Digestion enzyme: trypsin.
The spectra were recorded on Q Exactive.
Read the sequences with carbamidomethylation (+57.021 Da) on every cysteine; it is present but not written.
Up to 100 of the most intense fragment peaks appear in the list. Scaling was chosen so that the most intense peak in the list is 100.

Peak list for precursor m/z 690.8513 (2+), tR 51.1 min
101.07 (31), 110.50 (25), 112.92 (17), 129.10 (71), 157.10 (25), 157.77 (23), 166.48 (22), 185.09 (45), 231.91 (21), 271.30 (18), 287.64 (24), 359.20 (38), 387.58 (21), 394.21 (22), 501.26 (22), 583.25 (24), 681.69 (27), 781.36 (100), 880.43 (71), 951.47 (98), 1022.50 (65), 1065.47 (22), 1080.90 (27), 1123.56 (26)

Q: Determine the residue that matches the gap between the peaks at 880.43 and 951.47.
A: Gap: 71.04 | Match: alanine (A) | Residue mass: 71.04

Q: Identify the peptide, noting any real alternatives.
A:
#1 GVTTAAVCVYPSR: confident, 99%

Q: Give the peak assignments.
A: 359.20 [y(3)] | 781.36 [y(6)] | 880.43 [y(7)] | 951.47 [y(8)] | 1123.56 [y(10)] | 157.10 [b(2)] | 501.26 [b(6)] | 1022.50 [b(10)] | 129.10 [a(2)] | 185.09 [internal-PS]

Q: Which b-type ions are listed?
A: b2, b6 and b10.

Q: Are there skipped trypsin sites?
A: The peptide contains none.

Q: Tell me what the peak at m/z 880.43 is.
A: Peak at m/z 880.43, assigned y(7): the last 7 residues (VCVYPSR), charge 1+.